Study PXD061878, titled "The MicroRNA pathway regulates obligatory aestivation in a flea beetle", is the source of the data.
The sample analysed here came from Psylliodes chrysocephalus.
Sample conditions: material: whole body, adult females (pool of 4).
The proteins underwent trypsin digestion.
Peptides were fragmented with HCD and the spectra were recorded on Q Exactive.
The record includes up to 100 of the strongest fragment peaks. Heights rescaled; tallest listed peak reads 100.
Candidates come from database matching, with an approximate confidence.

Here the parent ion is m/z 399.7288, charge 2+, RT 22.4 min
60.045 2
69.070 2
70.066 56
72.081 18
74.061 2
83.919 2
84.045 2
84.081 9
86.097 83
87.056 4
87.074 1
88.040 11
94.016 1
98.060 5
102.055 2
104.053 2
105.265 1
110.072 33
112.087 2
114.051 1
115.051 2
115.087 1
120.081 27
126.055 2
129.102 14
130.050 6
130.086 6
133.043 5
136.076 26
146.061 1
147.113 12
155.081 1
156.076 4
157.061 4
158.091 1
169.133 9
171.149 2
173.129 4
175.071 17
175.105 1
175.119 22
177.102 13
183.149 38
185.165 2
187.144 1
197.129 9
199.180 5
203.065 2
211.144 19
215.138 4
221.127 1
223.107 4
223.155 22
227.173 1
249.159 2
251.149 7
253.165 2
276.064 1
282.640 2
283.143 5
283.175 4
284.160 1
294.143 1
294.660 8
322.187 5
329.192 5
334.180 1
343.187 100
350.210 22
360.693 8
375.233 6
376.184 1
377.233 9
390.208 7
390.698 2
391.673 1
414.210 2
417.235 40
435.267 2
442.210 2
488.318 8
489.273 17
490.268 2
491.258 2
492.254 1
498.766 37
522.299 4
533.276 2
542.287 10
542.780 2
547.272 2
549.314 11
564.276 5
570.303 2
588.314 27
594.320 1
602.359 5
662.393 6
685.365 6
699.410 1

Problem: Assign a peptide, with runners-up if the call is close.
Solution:
1. IPPTGWK, good, 95%

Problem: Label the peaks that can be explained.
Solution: {"147.113": "y1", "390.208": "y3", "491.258": "y4", "588.314": "y5", "294.660": "y5(2+)", "685.365": "y6", "343.187": "y6(2+)", "211.144": "b2", "129.102": "y1-18", "130.086": "y1-17", "570.303": "y5-18", "334.180": "y6-18(2+)", "183.149": "a2", "442.210": "internal PTGW", "70.066": "immonium P", "74.061": "immonium T", "84.081": "immonium K-17", "86.097": "immonium L/I"}

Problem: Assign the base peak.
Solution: m/z 343.187: y6(2+), the last 6 residues (PPTGWK), charge 2+.